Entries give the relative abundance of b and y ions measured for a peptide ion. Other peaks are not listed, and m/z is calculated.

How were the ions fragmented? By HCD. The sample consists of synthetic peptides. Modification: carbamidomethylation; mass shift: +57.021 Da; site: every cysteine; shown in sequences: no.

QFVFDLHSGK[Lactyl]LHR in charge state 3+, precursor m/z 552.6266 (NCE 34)
175.119 21 y1
276.134 5 b2
312.178 11 y2
375.203 2 b3
385.219 2 y6^2+
425.262 8 y3
453.749 41 y7^2+
510.291 29 y8^2+
567.804 21 y9^2+
625.378 4 y4
641.339 44 y10^2+
682.399 31 y5
690.873 18 y11^2+
750.382 1 b6
764.407 3 y12^2+
769.432 100 y6
906.490 27 y7
1019.574 3 y8
1134.601 4 y9
1281.670 1 y10

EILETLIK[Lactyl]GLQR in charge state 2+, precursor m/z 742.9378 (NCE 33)
175.119 21 y1
243.134 76 b2
303.178 14 y2
356.218 14 b3
393.745 4 y6^2+
416.262 6 y3
450.287 1 y7^2+
473.283 79 y4
485.261 5 b4
500.811 1 y8^2+
586.308 8 b5
673.399 90 y5
699.392 5 b6
786.483 88 y6
812.476 1 b7
899.567 59 y7
1000.615 100 y8
1129.658 78 y9
1242.742 58 y10

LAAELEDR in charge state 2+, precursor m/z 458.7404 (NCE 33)
175.119 100 y1
185.128 39 b2
256.166 8 b3
290.146 18 y2
402.198 3 y7^2+
419.188 9 y3
498.292 9 b5
532.273 38 y4
661.315 24 y5
732.352 91 y6
803.389 55 y7

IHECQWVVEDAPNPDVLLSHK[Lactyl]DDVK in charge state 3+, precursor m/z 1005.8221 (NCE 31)
147.113 49 y1
246.181 100 y2
251.150 62 b2
361.208 25 y3
380.193 51 b3
407.209 11 y6^2+
450.725 2 y7^2+
476.235 19 y4
507.267 9 y8^2+
563.809 17 y9^2+
613.343 17 y10^2+
676.351 27 y5
719.383 61 y12^2+
776.404 6 y13^2+
813.410 22 y6
824.931 94 y14^2+
854.361 3 b6
860.449 41 y15^2+
900.442 59 y7
917.963 3 y16^2+
982.484 33 y17^2+
1013.526 43 y8
1032.018 20 y18^2+
1081.552 19 y19^2+
1102.028 15 b19^2+
1126.610 43 y9
1174.592 10 y20^2+
1225.679 13 y10
1270.616 4 b21^2+
1318.637 3 y22^2+
1340.706 8 y11
1437.758 47 y12
1551.801 2 y13
1648.854 23 y14
1719.891 4 y15
1834.918 3 y16